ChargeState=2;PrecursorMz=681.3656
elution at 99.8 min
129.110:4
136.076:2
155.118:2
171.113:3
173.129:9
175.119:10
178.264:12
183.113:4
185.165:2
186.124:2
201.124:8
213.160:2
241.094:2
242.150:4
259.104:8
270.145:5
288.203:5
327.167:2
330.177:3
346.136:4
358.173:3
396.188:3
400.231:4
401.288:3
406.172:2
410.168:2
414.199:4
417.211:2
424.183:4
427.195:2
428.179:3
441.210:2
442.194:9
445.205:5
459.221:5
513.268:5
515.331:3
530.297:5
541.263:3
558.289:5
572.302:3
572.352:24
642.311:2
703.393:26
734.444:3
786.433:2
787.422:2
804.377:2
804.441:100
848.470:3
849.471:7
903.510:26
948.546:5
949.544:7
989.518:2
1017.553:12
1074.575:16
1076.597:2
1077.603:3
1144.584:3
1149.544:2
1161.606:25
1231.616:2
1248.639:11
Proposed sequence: LSSGNVTMGNIIR
Confidence in the match: 0.99
Also possible: none in contention
Modified residues: none
Calculated monoisotopic mass: 1360.7133 Da
Bond coverage: 12 of 12
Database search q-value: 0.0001
Protein match: Beta-1,2-glucan production associated transmembrane protein (ndvB, Q2K345)
Residues: 263-275
Species: Rhizobium etli
Measured neutral mass: 1360.717 Da
Annotation:
129.110:4 (?)
136.076:2 (?)
155.118:2 (?)
171.113:3 (?)
173.129:9 (a2)
175.119:10 (y1)
178.264:12 (?)
183.113:4 (b2-18)
185.165:2 (?)
186.124:2 (?)
201.124:8 (b2)
213.160:2 (?)
241.094:2 (int(SGN-18))
242.150:4 (?)
259.104:8 (int(SGN))
270.145:5 (b3-18)
288.203:5 (y2)
327.167:2 (b4-18)
330.177:3 (?)
346.136:4 (int(SSGN))
358.173:3 (int(SGNV))
396.188:3 (?)
400.231:4 (?)
401.288:3 (y3)
406.172:2 (?)
410.168:2 (?)
414.199:4 (?)
417.211:2 (?)
424.183:4 (?)
427.195:2 (?)
428.179:3 (?)
441.210:2 (b5-18)
442.194:9 (b5-17)
445.205:5 (?)
459.221:5 (b5)
513.268:5 (?)
515.331:3 (y4)
530.297:5 (a6)
541.263:3 (b6-17)
558.289:5 (b6)
572.302:3 (y11-18(2+))
572.352:24 (y5)
642.311:2 (b7-17)
703.393:26 (y6)
734.444:3 (?)
786.433:2 (y7-18)
787.422:2 (y7-17)
804.377:2 (?)
804.441:100 (y7)
848.470:3 (?)
849.471:7 (?)
903.510:26 (y8)
948.546:5 (?)
949.544:7 (?)
989.518:2 (?)
1017.553:12 (y9)
1074.575:16 (y10)
1076.597:2 (?)
1077.603:3 (?)
1144.584:3 (y11-17)
1149.544:2 (?)
1161.606:25 (y11)
1231.616:2 (y12-17)
1248.639:11 (y12)

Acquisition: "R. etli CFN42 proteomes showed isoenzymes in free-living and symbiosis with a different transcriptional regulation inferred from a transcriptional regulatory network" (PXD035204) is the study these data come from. The sample under study is from Rhizobium etli CFN 42. Enzymatic digestion was performed using trypsin. MS/MS on LTQ, fragmentation by HCD.